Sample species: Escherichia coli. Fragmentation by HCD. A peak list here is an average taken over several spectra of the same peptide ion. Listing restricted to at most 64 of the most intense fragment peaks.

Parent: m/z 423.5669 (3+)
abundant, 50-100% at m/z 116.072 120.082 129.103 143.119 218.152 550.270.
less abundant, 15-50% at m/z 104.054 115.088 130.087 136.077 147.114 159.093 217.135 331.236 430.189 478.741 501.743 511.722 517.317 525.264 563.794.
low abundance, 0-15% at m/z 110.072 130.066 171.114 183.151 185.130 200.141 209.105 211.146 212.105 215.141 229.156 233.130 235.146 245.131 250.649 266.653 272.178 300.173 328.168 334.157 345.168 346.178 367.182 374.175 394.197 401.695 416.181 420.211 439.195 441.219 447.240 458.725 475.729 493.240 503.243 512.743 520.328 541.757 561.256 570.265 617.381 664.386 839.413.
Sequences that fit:
#1 MKPFTFWLAK - 99%
Formula: C64H93N13O12S
Theoretical neutral mass: 1267.6787 Da
Explained intensity: 39%
Cleavages seen: 5 of 9
From protein: Lipid-A-disaccharide synthase (lpxB, P10441)
Species: Escherichia coli
Order not fixed by the main ion series: M1-T5
Peaks accounted for: 147.114 -> y_1 | 218.152 -> y_2 | 331.236 -> y_3 | 517.317 -> y_4 | 664.386 -> y_5 | 129.103 -> y_1-H2O | 130.087 -> y_1-NH3 | 200.141 -> y_2-H2O | 250.649 -> y_4-NH3++ | 328.168 -> internal-PFT-H2O | 346.178 -> internal-PFT | 447.240 -> internal-FWL | 104.054 -> immonium M | 120.082 -> immonium F | 159.093 -> immonium W